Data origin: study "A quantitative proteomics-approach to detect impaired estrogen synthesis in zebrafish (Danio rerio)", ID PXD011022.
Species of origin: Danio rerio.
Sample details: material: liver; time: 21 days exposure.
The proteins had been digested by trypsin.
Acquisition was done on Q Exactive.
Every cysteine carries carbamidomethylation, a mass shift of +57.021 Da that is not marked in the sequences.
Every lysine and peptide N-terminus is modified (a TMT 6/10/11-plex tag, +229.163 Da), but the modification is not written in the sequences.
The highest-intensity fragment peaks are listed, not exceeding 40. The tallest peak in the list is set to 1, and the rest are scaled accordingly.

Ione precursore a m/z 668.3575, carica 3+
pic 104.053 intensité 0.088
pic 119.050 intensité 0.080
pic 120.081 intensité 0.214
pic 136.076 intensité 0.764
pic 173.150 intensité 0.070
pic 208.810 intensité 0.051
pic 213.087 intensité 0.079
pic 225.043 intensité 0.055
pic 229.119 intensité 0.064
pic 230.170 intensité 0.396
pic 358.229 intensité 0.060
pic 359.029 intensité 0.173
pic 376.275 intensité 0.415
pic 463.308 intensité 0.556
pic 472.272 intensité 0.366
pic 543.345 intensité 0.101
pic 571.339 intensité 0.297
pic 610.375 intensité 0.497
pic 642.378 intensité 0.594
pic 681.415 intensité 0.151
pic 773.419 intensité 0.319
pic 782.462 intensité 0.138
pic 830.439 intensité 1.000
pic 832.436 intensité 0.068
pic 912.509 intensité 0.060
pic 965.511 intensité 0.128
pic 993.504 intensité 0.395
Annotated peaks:
ion	m/z
imm. M	104.053
imm. F	120.081
imm. Y	136.076
internal VE	229.119
tag ion	230.170
b1+	358.229
y1+	376.275
y2+	463.308
b2+	472.272
a3+	543.345
b3+	571.339
y3+	610.375
b4+	642.378
y4+	681.415
b5+	773.419
y5+	782.462
b6+	830.439
a7+	965.511
b7+	993.504
Call: QNVAMGYVETAFSK (confident)
Modifications: only the fixed ones; Elemental formula: C84[13C]8H145N19[15N]2O26S; Precursor error: -4.6 ppm; Intensity explained: 91%; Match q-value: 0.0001; Protein's organism: Danio rerio; Precursor neutral mass: 2002.051 Da